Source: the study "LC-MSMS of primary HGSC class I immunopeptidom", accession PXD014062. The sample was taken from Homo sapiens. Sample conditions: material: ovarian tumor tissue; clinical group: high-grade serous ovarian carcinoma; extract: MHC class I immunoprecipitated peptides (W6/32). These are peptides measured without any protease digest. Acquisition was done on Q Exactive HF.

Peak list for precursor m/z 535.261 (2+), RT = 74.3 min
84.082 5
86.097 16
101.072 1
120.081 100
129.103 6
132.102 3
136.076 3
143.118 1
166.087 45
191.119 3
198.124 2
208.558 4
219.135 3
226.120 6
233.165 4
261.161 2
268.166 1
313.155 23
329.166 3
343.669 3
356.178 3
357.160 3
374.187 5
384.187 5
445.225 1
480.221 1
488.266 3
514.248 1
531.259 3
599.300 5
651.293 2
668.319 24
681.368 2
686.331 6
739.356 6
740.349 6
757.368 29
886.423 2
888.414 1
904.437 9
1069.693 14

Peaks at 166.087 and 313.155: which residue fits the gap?
The step is 147.068; phenylalanine (F) has residue mass 147.068 and matches it.

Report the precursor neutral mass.
The m/z less the proton mass (1.00728), all multiplied by 2, is 1068.507 Da.

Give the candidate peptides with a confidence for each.
  KMNPQSAFF [99%]

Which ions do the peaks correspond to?
166.087 = y1 | 313.155 = y2 | 374.187 = b3 | 599.300 = b5 | 686.331 = b6 | 343.669 = b6++ | 757.368 = b7 | 904.437 = b8 | 356.178 = b3-H2O | 357.160 = b3-NH3 | 668.319 = b6-H2O | 739.356 = b7-H2O | 886.423 = b8-H2O | 198.124 = int(PQ-CO) | 226.120 = int(PQ) | 384.187 = int(PQSA) | 531.259 = int(PQSAF) | 84.082 = imm K-NH3 | 101.072 = imm Q | 120.081 = imm F